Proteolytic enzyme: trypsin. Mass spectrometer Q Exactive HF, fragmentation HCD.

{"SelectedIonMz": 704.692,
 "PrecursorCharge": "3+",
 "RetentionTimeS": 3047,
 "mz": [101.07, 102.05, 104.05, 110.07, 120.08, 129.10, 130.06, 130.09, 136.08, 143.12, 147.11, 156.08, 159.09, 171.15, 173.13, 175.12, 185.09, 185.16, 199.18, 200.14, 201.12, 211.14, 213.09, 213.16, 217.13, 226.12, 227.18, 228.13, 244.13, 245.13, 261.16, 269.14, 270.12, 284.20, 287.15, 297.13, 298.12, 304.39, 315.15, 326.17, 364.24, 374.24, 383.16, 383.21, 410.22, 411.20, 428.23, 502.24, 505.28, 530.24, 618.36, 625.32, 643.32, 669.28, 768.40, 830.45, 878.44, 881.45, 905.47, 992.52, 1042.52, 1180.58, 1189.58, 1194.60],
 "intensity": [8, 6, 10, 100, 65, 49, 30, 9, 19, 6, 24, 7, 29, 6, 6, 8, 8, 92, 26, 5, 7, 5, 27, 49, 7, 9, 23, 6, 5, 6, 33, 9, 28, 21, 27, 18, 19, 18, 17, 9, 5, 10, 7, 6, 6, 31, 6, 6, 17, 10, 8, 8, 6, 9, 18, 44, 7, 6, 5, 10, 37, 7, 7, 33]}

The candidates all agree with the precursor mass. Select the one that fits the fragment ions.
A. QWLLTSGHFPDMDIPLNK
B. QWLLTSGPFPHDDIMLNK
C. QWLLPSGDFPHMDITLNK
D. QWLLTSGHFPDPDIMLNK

It's D: QWLLTSGHFPDPDIMLNK. The number of matched b and y ions is 9 for A, 8 for B, 6 for C and 11 for D.

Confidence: 0.99
Peak assignments: y1+ 147.11, y2+ 261.16, y3+ 374.24, y4+ 505.28, y5+ 618.36, y7+ 830.45, y9+ 1042.52, y10+ 1189.58, y17++ 992.52, b2+ 315.15, b3+ 428.23, y1-H2O+ 129.10, y1-NH3+ 130.09, y2-NH3+ 244.13, b2-H2O+ 297.13, b2-NH3+ 298.12, b3-H2O+ 410.22, b3-NH3+ 411.20, b7-H2O+ 768.40, b8-H2O+ 905.47, a1+ 101.07, a2+ 287.15, internal PD-CO 185.09, internal LL-CO 199.18, internal LN-CO 200.14, internal PD 213.09, internal IM-CO 217.13, internal LL 227.18, internal LN 228.13, internal IM 245.13, internal PDI 326.17, immonium M 104.05, immonium H 110.07, immonium F 120.08, immonium W 159.09